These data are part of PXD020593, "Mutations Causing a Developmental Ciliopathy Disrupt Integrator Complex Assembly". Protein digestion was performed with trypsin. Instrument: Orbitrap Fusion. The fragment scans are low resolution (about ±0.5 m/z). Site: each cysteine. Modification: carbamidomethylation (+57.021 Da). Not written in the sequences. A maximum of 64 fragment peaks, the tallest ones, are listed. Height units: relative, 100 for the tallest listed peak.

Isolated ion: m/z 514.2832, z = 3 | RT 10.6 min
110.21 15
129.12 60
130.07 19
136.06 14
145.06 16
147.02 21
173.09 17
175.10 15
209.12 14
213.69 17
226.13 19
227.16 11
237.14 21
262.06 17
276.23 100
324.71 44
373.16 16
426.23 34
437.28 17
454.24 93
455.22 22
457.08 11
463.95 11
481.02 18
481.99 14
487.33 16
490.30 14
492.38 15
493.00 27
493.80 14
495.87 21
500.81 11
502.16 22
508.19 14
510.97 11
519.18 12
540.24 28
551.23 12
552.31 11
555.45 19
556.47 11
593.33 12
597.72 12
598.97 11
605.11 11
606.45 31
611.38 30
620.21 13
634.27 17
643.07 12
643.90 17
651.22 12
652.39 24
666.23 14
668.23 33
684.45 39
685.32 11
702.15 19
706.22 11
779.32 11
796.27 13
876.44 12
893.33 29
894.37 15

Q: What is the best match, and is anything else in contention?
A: TRPVPPPQQNGPPR (0.99)

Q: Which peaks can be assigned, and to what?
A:
- 175.10: y_1+
- 213.69: y_4++
- 276.23: b_5++
- 324.71: b_6++
- 373.16: b_7++
- 426.23: y_4+
- 437.28: b_8++ or b_4-NH3+
- 454.24: b_4+
- 455.22: b_4+ 13C
- 492.38: b_9-H2O++
- 495.87: y_9++
- 540.24: y_5+
- 551.23: b_5+
- 668.23: y_6+
- 796.27: y_7+
- 893.33: y_8+
- 894.37: y_8+ 13C

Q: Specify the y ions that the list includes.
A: y1, y4, y5, y6, y7, y8 and y9.

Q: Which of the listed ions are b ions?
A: b4, b5, b6 and b7.